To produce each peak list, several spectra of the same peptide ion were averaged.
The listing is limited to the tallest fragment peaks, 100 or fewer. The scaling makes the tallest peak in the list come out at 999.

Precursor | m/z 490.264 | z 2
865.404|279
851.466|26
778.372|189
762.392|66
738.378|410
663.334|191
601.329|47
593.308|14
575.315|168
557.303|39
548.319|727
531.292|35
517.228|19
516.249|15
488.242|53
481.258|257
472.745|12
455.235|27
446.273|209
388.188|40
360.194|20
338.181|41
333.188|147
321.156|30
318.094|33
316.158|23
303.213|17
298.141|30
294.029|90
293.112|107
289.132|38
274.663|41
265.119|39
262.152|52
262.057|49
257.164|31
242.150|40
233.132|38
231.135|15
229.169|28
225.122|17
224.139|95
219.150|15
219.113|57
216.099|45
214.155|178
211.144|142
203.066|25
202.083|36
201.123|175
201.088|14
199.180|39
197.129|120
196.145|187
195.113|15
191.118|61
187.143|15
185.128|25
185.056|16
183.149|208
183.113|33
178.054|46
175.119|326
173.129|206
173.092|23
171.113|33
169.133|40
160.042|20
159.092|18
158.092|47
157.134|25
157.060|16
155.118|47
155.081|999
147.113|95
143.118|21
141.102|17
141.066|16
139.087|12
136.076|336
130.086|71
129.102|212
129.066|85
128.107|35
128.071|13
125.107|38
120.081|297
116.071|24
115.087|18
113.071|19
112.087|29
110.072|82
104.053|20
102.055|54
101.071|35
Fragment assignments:
101.071	a1
102.055	Imm-E
112.087	Imm-R-NH3
136.076	Imm-Y
158.092	y1-NH3
175.119	y1
214.155	a2
224.139	b2-H2O
225.122	b2-NH3
242.150	b2
262.152	y2
316.158	y3-NH3
333.188	y3
388.188	b3-NH3
446.273	y4
481.258	parent-H2O²⁺
516.249	b4-H2O
517.228	b4-NH3
557.303	y5-H2O
575.315	y5
738.378	y6
851.466	y7
Leading candidate: QIYEIASR, 99%
Elemental formula: C43H70N12O14
Calculated monoisotopic mass: 978.5134 Da
Bond coverage: 7 of 7

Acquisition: Species of origin: Escherichia coli. How were the ions fragmented? By HCD.